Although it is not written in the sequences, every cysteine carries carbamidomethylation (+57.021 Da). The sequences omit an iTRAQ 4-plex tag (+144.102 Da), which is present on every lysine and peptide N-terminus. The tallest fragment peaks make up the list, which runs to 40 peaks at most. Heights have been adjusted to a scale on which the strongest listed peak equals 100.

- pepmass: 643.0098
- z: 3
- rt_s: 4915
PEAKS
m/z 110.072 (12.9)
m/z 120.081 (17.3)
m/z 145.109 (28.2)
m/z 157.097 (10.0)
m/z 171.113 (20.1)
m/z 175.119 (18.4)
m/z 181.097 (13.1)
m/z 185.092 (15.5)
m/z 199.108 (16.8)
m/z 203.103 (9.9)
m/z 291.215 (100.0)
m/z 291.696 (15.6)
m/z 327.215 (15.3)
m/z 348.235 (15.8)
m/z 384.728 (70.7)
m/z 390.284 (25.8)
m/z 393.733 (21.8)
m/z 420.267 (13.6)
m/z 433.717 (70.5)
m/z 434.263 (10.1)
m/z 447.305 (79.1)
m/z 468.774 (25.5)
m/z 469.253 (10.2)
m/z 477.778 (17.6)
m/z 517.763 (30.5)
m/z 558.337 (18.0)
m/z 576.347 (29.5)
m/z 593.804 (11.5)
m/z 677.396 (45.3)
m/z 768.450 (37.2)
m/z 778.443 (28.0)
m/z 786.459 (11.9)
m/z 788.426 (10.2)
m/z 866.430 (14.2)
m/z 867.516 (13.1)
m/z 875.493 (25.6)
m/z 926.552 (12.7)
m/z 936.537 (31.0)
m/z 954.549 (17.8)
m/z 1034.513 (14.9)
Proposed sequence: VIRS[+79.9663]ADVSPTTEGVK - almost certain
Formula: C74[13C]6H140N21[15N]2O29P
Matched intensity: 79%
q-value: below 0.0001
Observed mass: 1926.008 Da
Residues whose order the peaks leave open: V1-D6, V7-S8
Ion assignments: y1 at 291.22; y2 at 390.28; y3 at 447.31; y4 at 576.35; y5 at 677.40; y6 at 778.44; y7 at 875.49; b6 at 866.43; b6++ at 433.72; y4-H2O at 558.34; b4-H3PO4++ at 291.70; b5-H3PO4++ at 327.22; b6-H3PO4 at 768.45; b6-H3PO4++ at 384.73; b7-H3PO4 at 867.52; b7-H3PO4++ at 434.26; b8-H3PO4 at 954.55; b8-H2O at 1034.51; b8-H3PO4++ at 477.78; b8-H2O++ at 517.76; int. GV at 157.10; int. PT-CO at 171.11; int. PT-H2O at 181.10; int. SP at 185.09; int. PT at 199.11; int. TT at 203.10; intact tag at 145.11

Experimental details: Sample origin: Mus musculus. Recorded for this sample: material: primary astrocytes; extract: singly phosphorylated peptides; fraction: 2. The protein sample was treated with trypsin for digestion. Spectra were acquired on Q Exactive.